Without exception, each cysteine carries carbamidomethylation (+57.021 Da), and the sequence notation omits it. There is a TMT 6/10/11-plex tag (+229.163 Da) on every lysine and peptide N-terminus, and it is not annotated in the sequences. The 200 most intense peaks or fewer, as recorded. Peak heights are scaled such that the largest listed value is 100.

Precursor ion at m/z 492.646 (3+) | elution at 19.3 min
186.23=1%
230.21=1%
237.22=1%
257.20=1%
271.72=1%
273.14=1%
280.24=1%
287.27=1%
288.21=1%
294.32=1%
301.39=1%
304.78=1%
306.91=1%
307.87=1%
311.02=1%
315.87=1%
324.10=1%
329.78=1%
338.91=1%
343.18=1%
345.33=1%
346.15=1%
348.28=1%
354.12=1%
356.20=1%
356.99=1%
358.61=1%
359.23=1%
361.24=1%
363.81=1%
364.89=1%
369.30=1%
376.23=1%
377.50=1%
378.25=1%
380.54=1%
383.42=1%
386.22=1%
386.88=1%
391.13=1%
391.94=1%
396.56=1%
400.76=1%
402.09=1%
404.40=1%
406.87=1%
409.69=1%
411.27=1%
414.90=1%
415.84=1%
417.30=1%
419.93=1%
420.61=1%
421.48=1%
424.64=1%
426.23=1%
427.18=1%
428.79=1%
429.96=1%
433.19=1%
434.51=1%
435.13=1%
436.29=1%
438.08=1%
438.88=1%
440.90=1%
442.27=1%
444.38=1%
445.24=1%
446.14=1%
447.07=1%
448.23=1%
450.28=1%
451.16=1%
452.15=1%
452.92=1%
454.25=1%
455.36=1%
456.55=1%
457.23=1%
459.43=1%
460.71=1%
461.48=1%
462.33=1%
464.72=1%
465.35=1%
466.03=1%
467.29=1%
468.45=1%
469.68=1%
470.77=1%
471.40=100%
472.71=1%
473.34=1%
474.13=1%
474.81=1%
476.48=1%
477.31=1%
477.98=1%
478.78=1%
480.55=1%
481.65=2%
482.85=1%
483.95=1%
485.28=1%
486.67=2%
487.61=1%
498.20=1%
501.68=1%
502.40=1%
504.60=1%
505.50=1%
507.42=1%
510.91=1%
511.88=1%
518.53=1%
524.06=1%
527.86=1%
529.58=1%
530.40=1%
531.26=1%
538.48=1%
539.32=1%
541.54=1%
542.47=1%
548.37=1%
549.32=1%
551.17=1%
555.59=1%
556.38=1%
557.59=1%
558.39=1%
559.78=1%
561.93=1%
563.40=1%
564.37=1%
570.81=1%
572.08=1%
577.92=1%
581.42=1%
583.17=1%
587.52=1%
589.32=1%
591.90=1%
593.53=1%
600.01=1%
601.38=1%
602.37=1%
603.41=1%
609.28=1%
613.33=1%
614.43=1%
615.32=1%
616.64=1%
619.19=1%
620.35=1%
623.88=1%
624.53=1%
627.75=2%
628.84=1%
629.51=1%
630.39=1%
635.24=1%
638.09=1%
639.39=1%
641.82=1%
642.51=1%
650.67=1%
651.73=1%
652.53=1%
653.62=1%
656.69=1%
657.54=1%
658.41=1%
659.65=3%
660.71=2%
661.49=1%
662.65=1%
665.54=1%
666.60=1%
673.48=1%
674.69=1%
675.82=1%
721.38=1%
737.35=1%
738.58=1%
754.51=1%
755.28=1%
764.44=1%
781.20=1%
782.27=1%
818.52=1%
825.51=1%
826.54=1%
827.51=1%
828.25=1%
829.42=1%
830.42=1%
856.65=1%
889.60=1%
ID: KAPTM[Oxidation]PK
Posterior probability: 0.25
Also possible: other, 0.75
Observed mass: 1474.916 Da
What each peak is: no assignments

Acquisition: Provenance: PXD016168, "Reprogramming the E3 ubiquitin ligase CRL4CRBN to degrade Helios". Biological source: Homo sapiens. Conditions of this sample: run type: fraction series; strain: Jurkat; material: cells; health: T-cell acute lymphoblastic leukemia cell line; time: 4 hours; tmt channels: vehicle (DMSO) x3, ALV1 1 µM, ALV2 1 µM; fraction: 11. Digestion protease: trypsin. Acquisition details: instrument Orbitrap Fusion Lumos, fragmentation CID. Fragments were measured at unit resolution, so match them within 0.5 m/z.